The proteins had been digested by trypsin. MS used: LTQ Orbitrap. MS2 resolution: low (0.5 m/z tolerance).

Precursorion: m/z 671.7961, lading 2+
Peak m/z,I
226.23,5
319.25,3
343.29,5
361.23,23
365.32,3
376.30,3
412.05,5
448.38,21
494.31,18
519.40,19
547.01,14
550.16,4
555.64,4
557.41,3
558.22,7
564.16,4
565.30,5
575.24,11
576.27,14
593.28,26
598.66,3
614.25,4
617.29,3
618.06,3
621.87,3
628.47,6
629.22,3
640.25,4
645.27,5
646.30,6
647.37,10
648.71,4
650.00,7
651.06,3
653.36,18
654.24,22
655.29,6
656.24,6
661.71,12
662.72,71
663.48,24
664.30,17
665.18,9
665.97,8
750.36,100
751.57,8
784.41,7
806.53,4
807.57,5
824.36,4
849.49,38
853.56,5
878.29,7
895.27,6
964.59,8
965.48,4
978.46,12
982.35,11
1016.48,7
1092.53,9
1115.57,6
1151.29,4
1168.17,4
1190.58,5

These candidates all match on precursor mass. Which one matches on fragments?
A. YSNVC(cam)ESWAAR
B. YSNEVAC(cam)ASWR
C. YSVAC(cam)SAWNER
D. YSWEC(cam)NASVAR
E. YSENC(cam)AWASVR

Select B (YSNEVAC(cam)ASWR).

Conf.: 0.99
Fragment assignments: 361.23 y2 +WR, 448.38 y3 +S, 519.40 y4 +A, 750.36 y6 +AC(cam), 849.49 y7 +V, 978.46 y8 +E, 1092.53 y9 +N, 547.01 y9++, 365.32 b3 +YSN, 494.31 b4 +E, 593.28 b5 +V, 824.36 b7 +AC(cam), 895.27 b8 +A, 982.35 b9 +S, 343.29 y2-H2O, 575.24 b5-H2O, 576.27 b5-NH3, 646.30 b6-H2O, 647.37 b6-NH3, 878.29 b8-NH3, 565.30 a5, 662.72 precursor-H2O++